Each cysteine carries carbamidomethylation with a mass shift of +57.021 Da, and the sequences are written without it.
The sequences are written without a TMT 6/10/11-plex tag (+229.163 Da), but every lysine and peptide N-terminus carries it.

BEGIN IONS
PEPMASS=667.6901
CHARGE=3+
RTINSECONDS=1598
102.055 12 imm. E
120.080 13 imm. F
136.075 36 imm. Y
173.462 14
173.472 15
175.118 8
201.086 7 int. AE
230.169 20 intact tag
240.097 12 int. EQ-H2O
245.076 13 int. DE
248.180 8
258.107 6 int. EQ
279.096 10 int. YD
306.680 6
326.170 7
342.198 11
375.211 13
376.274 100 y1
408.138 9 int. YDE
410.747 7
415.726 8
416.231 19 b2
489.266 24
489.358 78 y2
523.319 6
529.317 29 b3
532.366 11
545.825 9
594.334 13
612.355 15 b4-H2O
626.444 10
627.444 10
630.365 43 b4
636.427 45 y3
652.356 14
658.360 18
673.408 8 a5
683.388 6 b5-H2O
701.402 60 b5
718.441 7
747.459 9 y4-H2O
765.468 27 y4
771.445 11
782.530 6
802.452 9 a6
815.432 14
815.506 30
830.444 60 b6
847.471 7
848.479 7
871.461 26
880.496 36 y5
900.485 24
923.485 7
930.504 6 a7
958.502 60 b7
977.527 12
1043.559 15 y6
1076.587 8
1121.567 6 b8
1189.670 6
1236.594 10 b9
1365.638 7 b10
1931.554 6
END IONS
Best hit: GEITAEQYDEFIK, 99%
Molecular formula: C85[13C]8H143N17[15N]2O29 | Precursor error: -1.2 ppm | Share of listed intensity explained: 67% | Cleavages seen: 11 of 12 | Protein: 5-methyltetrahydropteroyltriglutamate--homocysteine S-methyltransferase (CTHT_0023250, G0S4R4) | Measured neutral mass: 2000.048 Da

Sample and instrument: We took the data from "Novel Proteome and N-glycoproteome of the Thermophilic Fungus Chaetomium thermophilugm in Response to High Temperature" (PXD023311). Sample origin: Thermochaetoides thermophila. Sample details: strain: CGMCC 3.17990; material: mycelium; medium: CCM medium; time: 3 days growth; temperature: 30, 50 and 55 °C mixed in one TMT set; fraction: 6. Proteolytic enzyme: trypsin. Instrument used: Q Exactive Plus. Fragmentation used: HCD.